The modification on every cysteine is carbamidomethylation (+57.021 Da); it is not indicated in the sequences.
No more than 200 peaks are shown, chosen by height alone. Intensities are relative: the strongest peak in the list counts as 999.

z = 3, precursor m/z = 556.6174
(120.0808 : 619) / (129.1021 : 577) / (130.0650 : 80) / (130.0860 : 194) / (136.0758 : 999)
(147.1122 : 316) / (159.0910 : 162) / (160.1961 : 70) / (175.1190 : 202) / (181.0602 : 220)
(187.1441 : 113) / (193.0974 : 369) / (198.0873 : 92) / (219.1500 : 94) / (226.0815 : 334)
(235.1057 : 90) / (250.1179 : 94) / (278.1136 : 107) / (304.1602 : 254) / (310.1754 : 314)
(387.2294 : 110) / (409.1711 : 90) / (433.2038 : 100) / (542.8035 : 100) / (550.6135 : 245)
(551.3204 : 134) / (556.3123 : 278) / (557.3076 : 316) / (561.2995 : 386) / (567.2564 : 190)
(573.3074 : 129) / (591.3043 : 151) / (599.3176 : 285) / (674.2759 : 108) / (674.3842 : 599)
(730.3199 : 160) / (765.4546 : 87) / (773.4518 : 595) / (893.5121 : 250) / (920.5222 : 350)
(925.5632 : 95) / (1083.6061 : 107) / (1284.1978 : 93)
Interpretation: QNDLNYFVIKEER (99%)
PTMs: none
Elemental formula: C74H114N20O24
Theoretical neutral mass: 1666.8315 Da
Precursor mass error: -0.7 ppm
Explained intensity: 55%
Backbone bonds with an ion: 8 of 12
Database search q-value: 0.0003
Order not fixed by the main ion series: Q1-L4, N5-Y6
Annotated peaks: Y immonium (136.0758), F immonium (120.0808), y5 (674.3842), y6 (773.4518), y4 (561.2995), y7 (920.5222), b2-NH3 (226.0815), y9²⁺ (599.3176), y2 (304.1602), prec-H2O³⁺ (550.6135), y1 (175.1190), b5-H2O (567.2564), b6-H2O (730.3199), y6²⁺ (387.2294), int(NY) (278.1136), y3 (433.2038), int(NY-CO) (250.1179)

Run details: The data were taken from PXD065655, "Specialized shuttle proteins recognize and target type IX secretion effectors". Organism(s): Flavobacterium johnsoniae. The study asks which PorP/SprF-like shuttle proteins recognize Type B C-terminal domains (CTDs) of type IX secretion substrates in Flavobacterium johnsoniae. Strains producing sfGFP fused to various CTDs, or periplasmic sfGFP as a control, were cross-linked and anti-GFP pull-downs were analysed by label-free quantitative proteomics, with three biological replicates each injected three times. Sample conditions: strain: CJ1827 (streptomycin-resistant derivative of ATCC 17061); material: cell lysate; medium: Casitone Yeast Extract (CYE); extract: anti-GFP co-immunoprecipitation after DSSO cross-linking. Proteins were subjected to digestion with trypsin. The spectra were recorded on Q Exactive Plus. Fragment m/z values are singly charged equivalents where a charge could be assigned, and as recorded otherwise.